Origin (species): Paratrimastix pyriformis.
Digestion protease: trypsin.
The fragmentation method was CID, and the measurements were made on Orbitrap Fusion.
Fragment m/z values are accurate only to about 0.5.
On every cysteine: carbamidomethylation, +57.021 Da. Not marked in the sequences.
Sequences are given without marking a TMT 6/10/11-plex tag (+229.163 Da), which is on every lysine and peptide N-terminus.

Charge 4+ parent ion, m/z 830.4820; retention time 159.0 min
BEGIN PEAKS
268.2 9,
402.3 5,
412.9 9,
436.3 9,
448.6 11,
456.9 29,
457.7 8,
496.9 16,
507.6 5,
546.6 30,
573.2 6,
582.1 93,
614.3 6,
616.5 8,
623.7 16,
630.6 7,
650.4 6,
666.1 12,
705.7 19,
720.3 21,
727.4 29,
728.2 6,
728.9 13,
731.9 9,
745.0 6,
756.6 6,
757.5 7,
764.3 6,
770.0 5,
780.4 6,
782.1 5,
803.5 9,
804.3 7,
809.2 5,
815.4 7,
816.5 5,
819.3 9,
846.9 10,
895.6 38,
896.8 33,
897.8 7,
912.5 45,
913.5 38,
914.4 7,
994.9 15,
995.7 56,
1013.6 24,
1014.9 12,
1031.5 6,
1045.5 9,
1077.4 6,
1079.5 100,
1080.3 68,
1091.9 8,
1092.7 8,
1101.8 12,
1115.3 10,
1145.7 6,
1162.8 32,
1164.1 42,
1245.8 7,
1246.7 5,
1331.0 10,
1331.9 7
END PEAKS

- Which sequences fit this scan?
  LTLGLPAPVAPAPVTPANPDAITPQATLNLR, confident, 99%

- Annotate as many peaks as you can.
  {"402.3": "y3+", "412.9": "b6++", "456.9": "y8++", "496.9": "b8++", "546.6": "b9++", "582.1": "b10++", "614.3": "b4+", "616.5": "y5+", "666.1": "b12++", "727.4": "b5+", "815.4": "y7+", "846.9": "y16++", "895.6": "b7+", "912.5": "y8+", "994.9": "y19++ or b19-H2O++", "1013.6": "y9+", "1079.5": "y21++", "1162.8": "b10+", "1164.1": "y23++"}

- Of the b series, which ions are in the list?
  b4, b5, b6, b7, b8, b9, b10 and b12.

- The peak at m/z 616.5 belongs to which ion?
  Ion: y5+. m/z: 616.5. Corresponds to the last 5 residues (TLNLR), charge 1+.